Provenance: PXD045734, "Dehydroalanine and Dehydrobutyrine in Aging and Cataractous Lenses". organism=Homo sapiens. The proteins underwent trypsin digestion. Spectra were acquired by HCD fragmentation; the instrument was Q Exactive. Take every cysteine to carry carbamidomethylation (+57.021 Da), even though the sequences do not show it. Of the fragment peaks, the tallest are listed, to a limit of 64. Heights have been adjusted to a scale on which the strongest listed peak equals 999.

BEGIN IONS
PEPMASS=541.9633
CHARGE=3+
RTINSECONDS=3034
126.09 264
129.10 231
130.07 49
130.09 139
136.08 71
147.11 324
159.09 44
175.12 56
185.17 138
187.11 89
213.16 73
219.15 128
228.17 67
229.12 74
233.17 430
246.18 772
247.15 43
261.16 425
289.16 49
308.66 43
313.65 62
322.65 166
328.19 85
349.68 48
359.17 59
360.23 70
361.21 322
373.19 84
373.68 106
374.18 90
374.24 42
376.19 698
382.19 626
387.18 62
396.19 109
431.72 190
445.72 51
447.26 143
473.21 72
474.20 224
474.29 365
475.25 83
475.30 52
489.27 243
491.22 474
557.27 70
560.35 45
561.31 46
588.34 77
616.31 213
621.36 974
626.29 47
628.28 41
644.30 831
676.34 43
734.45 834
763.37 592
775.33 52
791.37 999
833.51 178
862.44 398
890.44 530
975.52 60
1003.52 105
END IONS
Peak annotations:
y1: 147.11
y2: 246.18
y3: 361.21
y4: 474.29
y5: 621.36
y6: 734.45
y7: 833.51
b3: 359.17
b4: 474.20
b5: 644.30
b5^2: 322.65
b6: 791.37
b6^2: 396.19
b7: 890.44
b7^2: 445.72
b8: 1003.52
y1-H2O: 129.10
y1-NH3: 130.09
y2-H2O: 228.17
b5-H2O: 626.29
b5-H2O^2: 313.65
b6-H2O^2: 387.18
a5: 616.31
a6: 763.37
a7: 862.44
a8: 975.52
VI-CO internal: 185.17
VI internal: 213.16
FV-CO internal: 219.15
LD internal: 229.12
IF-CO internal: 233.17
FV internal: 247.15
IF internal: 261.16
LDV internal: 328.19
FVI internal: 360.23
IFL internal: 374.24
FLD internal: 376.19
FLDV internal: 475.25
IFLD internal: 489.27
DRDK[+42.0106] internal: 557.27
K(ac)-NH3 immonium: 126.09
Top hit: SDRDK[+42.0106]FVIFLDVK, very high, 99%
Modifications: acetylation on K5 | Formula: C75H118N18O22 | Monoisotopic mass: 1622.8668 Da | Error: +0.8 ppm | Share of listed intensity explained: 82% | Bond coverage: 10 of 12 | Species: Homo sapiens | Measured neutral mass: 1622.868 Da | Order not shown by the fragments: S1-R3